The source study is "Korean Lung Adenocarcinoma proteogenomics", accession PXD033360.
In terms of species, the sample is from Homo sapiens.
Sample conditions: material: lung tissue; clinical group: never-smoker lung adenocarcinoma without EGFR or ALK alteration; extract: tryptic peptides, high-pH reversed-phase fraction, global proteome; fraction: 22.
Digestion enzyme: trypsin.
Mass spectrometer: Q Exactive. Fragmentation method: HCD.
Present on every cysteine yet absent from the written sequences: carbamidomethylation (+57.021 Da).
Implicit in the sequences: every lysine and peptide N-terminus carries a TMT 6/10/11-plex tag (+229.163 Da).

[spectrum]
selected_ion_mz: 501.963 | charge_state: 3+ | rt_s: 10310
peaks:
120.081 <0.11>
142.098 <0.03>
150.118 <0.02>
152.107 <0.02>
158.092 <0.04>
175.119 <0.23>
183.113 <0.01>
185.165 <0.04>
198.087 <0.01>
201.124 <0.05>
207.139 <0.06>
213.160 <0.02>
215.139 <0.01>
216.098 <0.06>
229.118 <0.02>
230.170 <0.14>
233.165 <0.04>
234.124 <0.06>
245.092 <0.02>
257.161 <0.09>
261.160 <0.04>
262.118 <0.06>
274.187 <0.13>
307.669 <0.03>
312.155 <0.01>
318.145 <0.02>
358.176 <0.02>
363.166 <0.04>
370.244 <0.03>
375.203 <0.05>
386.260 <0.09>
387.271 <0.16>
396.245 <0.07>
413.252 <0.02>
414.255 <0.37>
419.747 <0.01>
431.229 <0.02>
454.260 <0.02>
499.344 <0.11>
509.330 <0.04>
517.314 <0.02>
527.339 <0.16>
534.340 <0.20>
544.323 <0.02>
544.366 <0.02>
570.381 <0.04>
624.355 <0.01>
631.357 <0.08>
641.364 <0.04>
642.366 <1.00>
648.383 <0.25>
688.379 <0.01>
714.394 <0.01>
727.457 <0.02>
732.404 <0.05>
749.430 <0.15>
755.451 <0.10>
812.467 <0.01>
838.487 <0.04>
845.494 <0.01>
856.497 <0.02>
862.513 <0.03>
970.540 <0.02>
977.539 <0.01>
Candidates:
  PSIDLTNFLVR [almost certain, 99%]
Theoretical neutral mass: 1502.8660 Da
Matched intensity: 91%
Species: Homo sapiens
Residues whose order the peaks leave open: P1-S2
Peak identities: 175.119 y1, 274.187 y2, 387.271 y3, 534.340 y4, 648.383 y5, 749.430 y6, 862.513 y7, 977.539 y8, 414.255 b2, 527.339 b3, 642.366 b4, 755.451 b5, 856.497 b6, 970.540 b7, 158.092 y1-NH3, 257.161 y2-NH3, 370.244 y3-NH3, 517.314 y4-NH3, 631.357 y5-NH3, 732.404 y6-NH3, 845.494 y7-NH3, 396.245 b2-H2O, 509.330 b3-H2O, 624.355 b4-H2O, 838.487 b6-H2O, 386.260 a2, 499.344 a3, 727.457 a5, 183.113 internal SI-H2O, 185.165 internal LV-CO, 198.087 internal TN-H2O, 201.124 internal SI, 213.160 internal LV, 215.139 internal LT, 216.098 internal TN, 229.118 internal ID, 233.165 internal FL-CO, 234.124 internal NF-CO, 261.160 internal FL, 262.118 internal NF, 363.166 internal TNF, 375.203 internal NFL, 120.081 imm(F), 230.170 intact tag